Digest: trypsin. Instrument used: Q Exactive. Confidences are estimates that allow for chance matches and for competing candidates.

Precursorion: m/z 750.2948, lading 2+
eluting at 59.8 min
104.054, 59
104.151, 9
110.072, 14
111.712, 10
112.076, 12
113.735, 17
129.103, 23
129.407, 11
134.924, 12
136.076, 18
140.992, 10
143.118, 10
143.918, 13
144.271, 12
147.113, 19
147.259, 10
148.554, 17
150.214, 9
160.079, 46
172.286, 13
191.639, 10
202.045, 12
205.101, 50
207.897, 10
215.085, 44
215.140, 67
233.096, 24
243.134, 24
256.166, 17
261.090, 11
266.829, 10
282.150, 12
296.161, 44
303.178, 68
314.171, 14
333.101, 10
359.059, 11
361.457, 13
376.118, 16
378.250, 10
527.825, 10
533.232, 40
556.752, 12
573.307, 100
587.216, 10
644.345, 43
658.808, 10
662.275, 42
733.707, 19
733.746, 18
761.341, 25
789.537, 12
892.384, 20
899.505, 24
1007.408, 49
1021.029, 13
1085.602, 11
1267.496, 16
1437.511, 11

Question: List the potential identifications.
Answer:
1. MTMEDMVEDDQR [near certain, 99%]

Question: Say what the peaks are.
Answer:
- M immonium, 104.05
- a2, 205.10
- b2-H2O, 215.09
- b2, 233.10
- y2, 303.18
- int(MED), 376.12
- y4, 533.23
- y5, 662.28
- y6, 761.34
- y7, 892.38
- y8, 1007.41
- y10, 1267.50

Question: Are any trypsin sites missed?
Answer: Zero missed sites.

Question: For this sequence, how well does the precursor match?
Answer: Taking 750.2942 as the calculated m/z, the error equals +0.8 ppm.